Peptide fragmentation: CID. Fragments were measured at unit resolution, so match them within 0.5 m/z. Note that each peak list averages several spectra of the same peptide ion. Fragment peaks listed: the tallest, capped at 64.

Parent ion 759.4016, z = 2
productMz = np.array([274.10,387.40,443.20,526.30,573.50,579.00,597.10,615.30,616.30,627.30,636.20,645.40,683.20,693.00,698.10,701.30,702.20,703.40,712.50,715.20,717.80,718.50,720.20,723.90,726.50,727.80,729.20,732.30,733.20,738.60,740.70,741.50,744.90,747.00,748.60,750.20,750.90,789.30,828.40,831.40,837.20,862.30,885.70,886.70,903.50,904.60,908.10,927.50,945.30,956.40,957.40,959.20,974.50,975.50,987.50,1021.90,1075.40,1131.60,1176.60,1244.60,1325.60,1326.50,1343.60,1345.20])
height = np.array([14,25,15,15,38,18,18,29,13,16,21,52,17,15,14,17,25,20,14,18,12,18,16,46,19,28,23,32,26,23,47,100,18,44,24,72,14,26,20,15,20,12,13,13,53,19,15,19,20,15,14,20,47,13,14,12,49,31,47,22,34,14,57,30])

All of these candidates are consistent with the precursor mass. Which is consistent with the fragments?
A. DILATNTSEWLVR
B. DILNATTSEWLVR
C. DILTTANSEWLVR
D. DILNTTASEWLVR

Candidate C, DILTTANSEWLVR.

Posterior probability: 0.99
Assigned peaks: 274.10 = y2 | 387.40 = y3 | 443.20 = b4 | 526.30 = b5-H2O | 573.50 = y4 | 615.30 = b6 | 616.30 = b6 iso1 | 645.40 = y11++ | 702.20 = y5 or y12++ | 729.20 = b7 | 750.20 = parent-H2O++ | 789.30 = y6 | 903.50 = y7 | 904.60 = y7 iso1 | 927.50 = b9-H2O | 945.30 = b9 | 956.40 = y8-H2O | 974.50 = y8 | 975.50 = y8 iso1 | 1075.40 = y9 | 1131.60 = b10 | 1176.60 = y10 | 1244.60 = b11 | 1325.60 = b12-H2O | 1326.50 = b12-H2O iso1 | 1343.60 = b12